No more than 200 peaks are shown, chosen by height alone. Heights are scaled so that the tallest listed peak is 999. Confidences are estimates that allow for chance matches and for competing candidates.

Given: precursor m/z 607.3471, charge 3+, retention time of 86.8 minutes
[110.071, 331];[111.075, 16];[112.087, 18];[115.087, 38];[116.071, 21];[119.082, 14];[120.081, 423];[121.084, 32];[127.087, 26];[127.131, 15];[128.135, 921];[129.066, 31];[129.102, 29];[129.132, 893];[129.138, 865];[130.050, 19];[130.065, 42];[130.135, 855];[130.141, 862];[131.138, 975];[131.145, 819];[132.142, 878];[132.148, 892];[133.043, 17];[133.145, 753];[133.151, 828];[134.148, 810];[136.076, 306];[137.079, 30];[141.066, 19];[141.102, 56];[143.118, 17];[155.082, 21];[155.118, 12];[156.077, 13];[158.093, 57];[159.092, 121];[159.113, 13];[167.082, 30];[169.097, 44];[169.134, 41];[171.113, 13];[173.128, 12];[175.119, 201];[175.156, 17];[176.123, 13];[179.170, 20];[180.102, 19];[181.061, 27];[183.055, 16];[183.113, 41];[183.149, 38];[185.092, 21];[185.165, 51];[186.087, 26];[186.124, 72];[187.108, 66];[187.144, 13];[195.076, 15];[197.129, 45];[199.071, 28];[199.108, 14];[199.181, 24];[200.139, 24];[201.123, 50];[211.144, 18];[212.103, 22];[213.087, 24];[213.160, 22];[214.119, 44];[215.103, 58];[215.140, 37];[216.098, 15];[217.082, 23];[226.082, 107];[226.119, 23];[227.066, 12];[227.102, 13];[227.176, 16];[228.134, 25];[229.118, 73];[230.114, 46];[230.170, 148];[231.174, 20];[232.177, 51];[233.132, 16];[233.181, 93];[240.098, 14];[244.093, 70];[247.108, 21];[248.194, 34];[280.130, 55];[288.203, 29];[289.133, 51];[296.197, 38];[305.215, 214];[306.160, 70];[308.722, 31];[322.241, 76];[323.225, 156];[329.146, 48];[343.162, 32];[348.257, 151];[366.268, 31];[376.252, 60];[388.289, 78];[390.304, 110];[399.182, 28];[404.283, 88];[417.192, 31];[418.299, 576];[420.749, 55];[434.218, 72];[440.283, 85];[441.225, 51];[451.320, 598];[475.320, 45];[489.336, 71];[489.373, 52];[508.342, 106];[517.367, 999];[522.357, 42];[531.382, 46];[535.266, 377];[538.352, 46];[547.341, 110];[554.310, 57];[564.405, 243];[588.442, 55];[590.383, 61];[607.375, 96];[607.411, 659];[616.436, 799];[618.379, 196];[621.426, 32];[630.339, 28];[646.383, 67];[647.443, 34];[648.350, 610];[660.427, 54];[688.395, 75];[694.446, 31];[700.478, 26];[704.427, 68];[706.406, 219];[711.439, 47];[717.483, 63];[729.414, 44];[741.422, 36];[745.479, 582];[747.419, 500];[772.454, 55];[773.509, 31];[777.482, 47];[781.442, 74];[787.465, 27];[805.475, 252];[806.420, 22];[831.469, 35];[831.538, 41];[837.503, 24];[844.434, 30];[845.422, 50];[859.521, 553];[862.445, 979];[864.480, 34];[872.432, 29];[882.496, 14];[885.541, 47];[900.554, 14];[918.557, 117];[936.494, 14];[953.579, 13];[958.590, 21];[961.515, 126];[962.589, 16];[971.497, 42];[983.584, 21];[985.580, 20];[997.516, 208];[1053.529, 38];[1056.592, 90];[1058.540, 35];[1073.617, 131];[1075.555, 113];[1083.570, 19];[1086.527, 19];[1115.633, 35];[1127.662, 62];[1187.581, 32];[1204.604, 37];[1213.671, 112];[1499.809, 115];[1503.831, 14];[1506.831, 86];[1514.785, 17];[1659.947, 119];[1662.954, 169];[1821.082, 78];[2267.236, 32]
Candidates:
#1 [TMTpro]-LVVENVDVLTQMR [high]
Formula: C73[13C]7H139N19[15N]2O24S
Calculated mass: 1819.0198 Da
Matched intensity: 68%
Bonds covered: 12 of 12
Source protein: Nck-associated protein 1 (Nckap1, P55161)
Location: 869-881
Neutral mass: 1819.019 Da
Order not fixed by the main ion series: none
Fragment annotation: Imm-R-NH3 at 112.087, tag reporter at 127.131, tag reporter at 128.135, tag reporter at 129.132, tag reporter at 129.138, tag reporter at 130.135, tag reporter at 130.141, tag reporter at 131.138, tag reporter at 131.145, tag reporter at 132.142, tag reporter at 132.148, tag reporter at 133.145, tag reporter at 133.151, tag reporter at 134.148, y1-NH3 at 158.093, y1 at 175.119, y1 M+1 at 176.123, int. VL-CO at 185.165, int. NV-CO at 186.124, int. VD-CO at 187.108, int. LT-CO at 187.144, int. LT-H2O at 197.129, int. VE-CO at 201.123, int. TQ-H2O at 212.103, int. VL at 213.160, int. NV at 214.119, int. VD at 215.103, int. LT at 215.140, int. EN-CO at 216.098, int. EN-H2O at 226.082, int. VE at 229.118, int. TQ at 230.114, int. EN at 244.093, y2-NH3 at 289.133, intact tag at 305.215, y2 at 306.160, int. NVD at 329.146, int. VEN at 343.162, a1 at 390.304, y3-NH3 at 417.192, b1 at 418.299, y3 at 434.218, a2 at 489.373, b2 at 517.367, y4 at 535.266, a3 at 588.442, b3 at 616.436, y5-H2O at 630.339, y5 at 648.350, a4 at 717.483, y6-H2O at 729.414, b4 at 745.479, y6 at 747.419, y7-H2O at 844.434, y7-NH3 at 845.422, b5 at 859.521, y7 at 862.445, b6 at 958.590, y8 at 961.515, b7-NH3 at 1056.592, y9-NH3 at 1058.540, b7 at 1073.617, y9 at 1075.555, y10-NH3 at 1187.581, y10 at 1204.604

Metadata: Species sampled: Rattus norvegicus. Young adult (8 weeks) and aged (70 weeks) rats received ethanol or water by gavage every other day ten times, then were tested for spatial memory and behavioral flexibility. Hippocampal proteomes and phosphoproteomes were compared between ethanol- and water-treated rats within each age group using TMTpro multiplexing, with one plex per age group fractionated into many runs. The sample: material: hippocampus; time: aged (70 weeks old at start); tmt mix: ethanol gavage and water gavage rats; fraction: 8. Peptides were generated by digestion with trypsin. The peptides were measured on Q Exactive HF.